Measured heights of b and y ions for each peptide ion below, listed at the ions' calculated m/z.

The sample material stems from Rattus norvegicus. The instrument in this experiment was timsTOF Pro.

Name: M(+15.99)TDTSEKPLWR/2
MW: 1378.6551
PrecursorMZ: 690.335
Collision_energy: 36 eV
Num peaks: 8
364.117 100 b3
465.165 73 b4
552.197 58 b5
571.335 49 y4
699.430 43 y5
828.473 33 y6
915.505 59 y7
1131.579 68 y9

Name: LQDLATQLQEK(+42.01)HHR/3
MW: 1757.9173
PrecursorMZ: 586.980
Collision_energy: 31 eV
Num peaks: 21
225.122 47 y3++
242.150 27 b2
312.178 31 y2
357.177 11 b3
449.237 30 y3
470.261 22 b4
559.297 25 y8++
609.821 25 y9++
619.342 29 y4
642.346 20 b6
645.339 57 y10++
701.881 34 y11++
748.385 29 y5
759.395 100 y12++
770.404 19 b7
823.424 19 y13++
876.443 22 y6
883.488 21 b8
989.528 29 y7
1117.586 17 y8
1289.671 24 y10

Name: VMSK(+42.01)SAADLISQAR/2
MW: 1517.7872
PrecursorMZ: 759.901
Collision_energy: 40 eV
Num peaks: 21
231.116 61 b2
246.156 28 y2
318.148 23 b3
374.215 85 y3
461.247 86 y4
488.254 35 b4
574.331 74 y5
575.286 24 b5
646.323 25 b6
687.415 55 y6
717.360 11 b7
802.442 78 y7
832.387 34 b8
873.479 64 y8
944.516 37 y9
945.471 30 b9
1031.548 100 y10
1145.587 38 b11
1201.654 19 y11
1288.686 23 y12
1419.726 30 y13

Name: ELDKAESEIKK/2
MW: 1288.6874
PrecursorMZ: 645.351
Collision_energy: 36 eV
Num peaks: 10
243.134 58 b2
388.292 28 y3
686.336 6 b6
733.409 23 y6
773.368 25 b7
804.446 56 y7
902.410 34 b8
932.541 100 y8
1015.494 31 b9
1047.568 36 y9

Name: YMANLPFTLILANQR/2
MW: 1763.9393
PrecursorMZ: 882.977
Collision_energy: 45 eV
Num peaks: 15
366.148 100 b3
480.191 32 b4
488.258 38 y4
593.275 49 b5
601.342 79 y5
690.328 31 b6
714.426 49 y6
827.510 53 y7
837.396 53 b7
928.557 26 y8
1051.528 30 b9
1075.626 45 y9
1164.612 43 b10
1172.679 73 y10
1470.843 20 y13

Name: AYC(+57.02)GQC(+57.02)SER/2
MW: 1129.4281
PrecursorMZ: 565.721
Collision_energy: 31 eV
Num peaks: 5
391.194 57 y3
551.224 44 y4
679.283 57 y5
736.304 55 y6
896.335 100 y7

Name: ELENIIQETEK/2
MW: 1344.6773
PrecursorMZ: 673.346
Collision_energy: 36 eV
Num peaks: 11
372.177 64 b3
486.219 71 b4
506.246 87 y4
599.304 85 b5
634.304 100 y5
712.388 51 b6
747.388 81 y6
860.472 67 y7
969.489 65 b8
974.515 53 y8
1103.558 45 y9

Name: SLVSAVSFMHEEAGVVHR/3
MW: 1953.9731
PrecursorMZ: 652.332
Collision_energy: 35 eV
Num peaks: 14
300.192 62 b3
517.262 59 y9++
530.268 86 b10++
638.373 20 y6
699.833 100 y12++
749.367 64 y13++
767.416 56 y7
784.886 66 y14++
828.402 97 y15++
877.936 68 y16++
896.458 17 y8
1033.517 18 y9
1164.558 60 y10
1398.658 34 y12

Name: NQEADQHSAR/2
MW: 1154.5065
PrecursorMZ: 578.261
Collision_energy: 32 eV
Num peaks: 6
243.109 100 b2
470.247 29 y4
598.306 27 y5
713.333 64 y6
784.370 70 y7
913.412 51 y8

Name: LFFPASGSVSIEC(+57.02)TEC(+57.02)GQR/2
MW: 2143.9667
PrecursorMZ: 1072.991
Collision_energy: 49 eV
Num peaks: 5
408.228 19 b3
520.230 100 y4
663.350 89 b6
906.472 10 b9
1482.631 31 y13

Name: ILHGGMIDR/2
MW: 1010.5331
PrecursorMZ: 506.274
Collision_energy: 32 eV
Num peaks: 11
364.234 23 b3
403.230 16 y3
478.277 9 b5
534.270 11 y4
591.292 7 y5
609.318 14 b6
648.313 100 y6
722.402 9 b7
785.372 26 y7
837.429 8 b8
898.456 12 y8

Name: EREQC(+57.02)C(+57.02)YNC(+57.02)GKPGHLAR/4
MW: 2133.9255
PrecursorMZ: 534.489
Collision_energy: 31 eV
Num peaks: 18
352.145 66 b5++
359.240 55 y3
418.248 81 y8++
498.264 45 y9++
543.252 37 b4
553.320 26 y5
555.285 19 y10++
636.817 30 y11++
650.373 100 y6
703.283 54 b5
716.832 47 y12++
778.468 46 y7
820.324 24 b13++
835.490 49 y8
863.313 48 b6
995.520 6 y9
1026.377 40 b7
1140.420 29 b8

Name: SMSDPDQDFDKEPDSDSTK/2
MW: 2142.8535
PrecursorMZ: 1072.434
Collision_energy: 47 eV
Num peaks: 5
335.193 100 y3
633.218 10 b6
749.331 74 y7
878.374 44 y8
1006.469 72 y9

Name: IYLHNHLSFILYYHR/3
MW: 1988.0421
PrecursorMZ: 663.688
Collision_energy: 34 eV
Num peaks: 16
277.155 69 b2
489.761 91 b8++
549.790 11 y8++
619.838 100 b10++
638.305 62 y4
674.862 24 y10++
676.380 77 b11++
751.389 39 y5
778.399 47 b6
800.413 33 y12++
864.473 47 y6
891.484 76 b7
1011.541 68 y7
1098.573 42 y8
1211.657 20 y9
1238.668 25 b10